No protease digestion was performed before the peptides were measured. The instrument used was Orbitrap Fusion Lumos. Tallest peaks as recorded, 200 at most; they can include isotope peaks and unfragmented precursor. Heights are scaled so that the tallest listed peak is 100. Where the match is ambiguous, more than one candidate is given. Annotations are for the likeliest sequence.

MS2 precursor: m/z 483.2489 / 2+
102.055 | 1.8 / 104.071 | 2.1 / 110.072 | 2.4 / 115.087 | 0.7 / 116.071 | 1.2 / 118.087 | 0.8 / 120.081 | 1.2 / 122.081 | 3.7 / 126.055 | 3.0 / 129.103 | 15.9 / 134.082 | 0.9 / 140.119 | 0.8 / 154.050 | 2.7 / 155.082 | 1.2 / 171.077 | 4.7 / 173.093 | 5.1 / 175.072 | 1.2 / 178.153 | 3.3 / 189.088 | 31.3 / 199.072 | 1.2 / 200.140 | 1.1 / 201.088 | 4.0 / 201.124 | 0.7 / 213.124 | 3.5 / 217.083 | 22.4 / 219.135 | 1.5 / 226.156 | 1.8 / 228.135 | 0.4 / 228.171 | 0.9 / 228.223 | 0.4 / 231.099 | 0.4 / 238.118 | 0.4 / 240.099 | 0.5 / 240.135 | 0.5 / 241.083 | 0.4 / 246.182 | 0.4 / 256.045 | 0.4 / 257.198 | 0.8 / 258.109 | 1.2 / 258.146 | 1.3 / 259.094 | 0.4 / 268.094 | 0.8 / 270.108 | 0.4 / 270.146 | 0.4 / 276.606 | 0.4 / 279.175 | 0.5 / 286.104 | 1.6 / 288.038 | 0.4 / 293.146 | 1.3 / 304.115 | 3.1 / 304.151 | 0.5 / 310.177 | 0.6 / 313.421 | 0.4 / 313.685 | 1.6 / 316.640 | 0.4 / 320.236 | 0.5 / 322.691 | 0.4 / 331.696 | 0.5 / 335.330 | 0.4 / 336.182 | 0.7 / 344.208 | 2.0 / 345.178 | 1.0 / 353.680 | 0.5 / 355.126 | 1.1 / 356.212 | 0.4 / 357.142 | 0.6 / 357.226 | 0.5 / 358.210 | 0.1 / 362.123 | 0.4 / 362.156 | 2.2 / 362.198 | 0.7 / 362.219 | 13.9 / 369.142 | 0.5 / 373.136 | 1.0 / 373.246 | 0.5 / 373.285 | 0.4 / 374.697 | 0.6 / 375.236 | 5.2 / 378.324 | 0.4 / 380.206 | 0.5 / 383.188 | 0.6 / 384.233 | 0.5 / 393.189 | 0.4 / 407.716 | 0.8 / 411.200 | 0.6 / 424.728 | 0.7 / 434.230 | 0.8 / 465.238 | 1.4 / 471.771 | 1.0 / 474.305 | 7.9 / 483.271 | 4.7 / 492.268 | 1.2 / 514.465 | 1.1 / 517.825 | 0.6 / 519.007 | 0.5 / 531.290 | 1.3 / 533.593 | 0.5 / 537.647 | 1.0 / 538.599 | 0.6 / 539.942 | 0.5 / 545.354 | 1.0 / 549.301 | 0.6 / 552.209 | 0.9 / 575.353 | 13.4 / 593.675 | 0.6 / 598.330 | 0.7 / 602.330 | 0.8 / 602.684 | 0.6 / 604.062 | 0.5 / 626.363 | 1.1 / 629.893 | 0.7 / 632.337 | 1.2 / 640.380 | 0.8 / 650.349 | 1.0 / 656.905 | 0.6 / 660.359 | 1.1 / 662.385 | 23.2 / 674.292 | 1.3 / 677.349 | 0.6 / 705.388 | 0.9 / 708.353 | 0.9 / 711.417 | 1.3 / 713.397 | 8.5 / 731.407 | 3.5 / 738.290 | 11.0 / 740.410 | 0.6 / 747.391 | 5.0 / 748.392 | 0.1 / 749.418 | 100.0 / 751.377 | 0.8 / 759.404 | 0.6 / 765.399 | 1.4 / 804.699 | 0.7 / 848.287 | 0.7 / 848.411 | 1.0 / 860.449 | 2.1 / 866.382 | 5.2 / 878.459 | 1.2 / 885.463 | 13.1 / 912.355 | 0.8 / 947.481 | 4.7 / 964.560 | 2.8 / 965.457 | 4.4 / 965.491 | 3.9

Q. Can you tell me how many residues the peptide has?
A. The peptide has 9 residues.

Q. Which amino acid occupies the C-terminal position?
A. V (valine).

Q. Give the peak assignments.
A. imm(E) 102.055, y1 118.087, internal-SS 175.072, a2 189.088, b2-18 199.072, y2-18 201.124, b2 217.083, y2 219.135, y5-18^2 279.175, b3-18 286.104, b3 304.115, y6-18^2 322.691, y6^2 331.696, y3-18 357.226, y3-17 358.210, b4-18 373.136, y3 375.236, y4 474.305, y5 575.353, y6 662.385, y7-18 731.407, y7 749.418, b8 848.411, y8-18 860.449, y8 878.459, p 965.491

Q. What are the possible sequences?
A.
1. SESSTVRTV | firm

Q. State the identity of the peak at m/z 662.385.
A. The ion y6 accounts for m/z 662.385: the last 6 residues (STVRTV), charge 1+.

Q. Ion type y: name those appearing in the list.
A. y1, y2, y3, y4, y5, y6, y7 and y8.

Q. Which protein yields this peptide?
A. NHL repeat-containing protein 2 (NHLRC2, Q8NBF2), residues 431 to 439.

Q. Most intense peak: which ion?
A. mz=749.418; ion=y7; description=the last 7 residues (SSTVRTV), charge 1+